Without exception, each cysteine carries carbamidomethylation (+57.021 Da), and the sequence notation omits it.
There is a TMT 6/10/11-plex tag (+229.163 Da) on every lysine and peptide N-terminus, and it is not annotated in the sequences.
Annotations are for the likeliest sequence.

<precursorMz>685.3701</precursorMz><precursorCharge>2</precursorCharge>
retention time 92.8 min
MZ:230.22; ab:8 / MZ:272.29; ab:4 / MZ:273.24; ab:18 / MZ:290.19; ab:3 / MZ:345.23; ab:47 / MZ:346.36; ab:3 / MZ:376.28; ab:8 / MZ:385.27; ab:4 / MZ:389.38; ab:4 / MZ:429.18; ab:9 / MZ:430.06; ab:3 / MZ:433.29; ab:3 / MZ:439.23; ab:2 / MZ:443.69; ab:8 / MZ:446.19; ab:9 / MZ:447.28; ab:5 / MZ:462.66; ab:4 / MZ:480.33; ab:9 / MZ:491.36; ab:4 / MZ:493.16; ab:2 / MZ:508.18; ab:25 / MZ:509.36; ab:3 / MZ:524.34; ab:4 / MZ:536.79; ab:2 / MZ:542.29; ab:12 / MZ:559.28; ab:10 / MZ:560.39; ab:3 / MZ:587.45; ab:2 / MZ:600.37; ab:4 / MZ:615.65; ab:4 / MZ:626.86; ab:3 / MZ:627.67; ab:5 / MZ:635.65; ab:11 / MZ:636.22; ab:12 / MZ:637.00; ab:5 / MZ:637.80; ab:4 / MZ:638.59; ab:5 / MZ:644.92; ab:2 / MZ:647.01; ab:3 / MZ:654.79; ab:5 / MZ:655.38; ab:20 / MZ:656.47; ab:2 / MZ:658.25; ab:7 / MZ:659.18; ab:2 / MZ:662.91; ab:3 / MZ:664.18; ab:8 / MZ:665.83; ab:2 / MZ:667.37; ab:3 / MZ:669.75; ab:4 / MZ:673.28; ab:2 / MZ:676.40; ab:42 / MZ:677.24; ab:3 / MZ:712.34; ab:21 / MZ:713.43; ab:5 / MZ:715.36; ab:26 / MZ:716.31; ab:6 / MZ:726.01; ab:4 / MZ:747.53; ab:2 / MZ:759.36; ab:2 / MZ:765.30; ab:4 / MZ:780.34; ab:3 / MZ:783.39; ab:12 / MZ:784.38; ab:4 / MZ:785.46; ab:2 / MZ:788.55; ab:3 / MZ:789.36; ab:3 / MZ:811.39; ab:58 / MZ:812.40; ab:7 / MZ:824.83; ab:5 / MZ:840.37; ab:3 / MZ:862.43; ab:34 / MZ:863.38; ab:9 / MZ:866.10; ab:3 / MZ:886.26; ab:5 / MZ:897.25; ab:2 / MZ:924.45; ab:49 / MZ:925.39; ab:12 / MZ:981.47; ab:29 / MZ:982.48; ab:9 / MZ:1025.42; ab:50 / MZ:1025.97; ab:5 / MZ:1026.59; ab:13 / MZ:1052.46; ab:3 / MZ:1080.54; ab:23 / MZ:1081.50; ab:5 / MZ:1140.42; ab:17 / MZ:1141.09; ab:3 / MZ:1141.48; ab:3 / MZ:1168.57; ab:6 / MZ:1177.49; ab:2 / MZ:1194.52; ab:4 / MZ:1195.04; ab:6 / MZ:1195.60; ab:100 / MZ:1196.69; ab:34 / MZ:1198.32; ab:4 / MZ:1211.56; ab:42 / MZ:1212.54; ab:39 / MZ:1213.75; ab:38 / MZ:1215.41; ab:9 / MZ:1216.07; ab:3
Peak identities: 290.19 is y(2), 446.19 is y(4), 559.28 is y(5), 658.25 is y(6), 715.36 is y(7), 862.43 is y(8), 1025.42 is y(9), 345.23 is b(1), 508.18 is b(2), 655.38 is b(3), 712.34 is b(4), 811.39 is b(5), 924.45 is b(6), 981.47 is b(7), 1080.54 is b(8), 1195.60 is b(9), 429.18 is y(4)-17, 542.29 is y(5)-17, 1177.49 is b(9)-18, 480.33 is a(2), 783.39 is a(5), 676.40 is precursor-18(2+), 430.06 is y(4)-17 13C, 509.36 is b(2) 13C, 560.39 is y(5) 13C, 656.47 is b(3) 13C, 659.18 is y(6) 13C, 713.43 is b(4) 13C, 716.31 is y(7) 13C, 812.40 is b(5) 13C, 863.38 is y(8) 13C, 925.39 is b(6) 13C, 982.48 is b(7) 13C, 1081.50 is b(8) 13C, 1196.69 is b(9) 13C
Peptide: DYFGVLGVDR (99%)
Modifications: only the fixed ones
Calculated mass: 1368.7241 Da
Mass error: +1.2 ppm
Bond coverage: 9 of 9
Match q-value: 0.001
Source protein: Heat shock protein DnaJ-like protein (PCC_0678, B1X577)
Order taken from the database: none

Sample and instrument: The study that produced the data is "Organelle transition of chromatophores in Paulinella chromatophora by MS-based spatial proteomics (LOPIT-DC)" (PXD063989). Taxon: Paulinella chromatophora. Conditions of this sample: material: cells; channels: 10 differential centrifugation fractions plus whole cell lysate. The proteins underwent trypsin digestion. The instrument in this experiment was Orbitrap Fusion Lumos; ions were fragmented by CID. Fragment masses are of low resolution, good to about 0.5 m/z.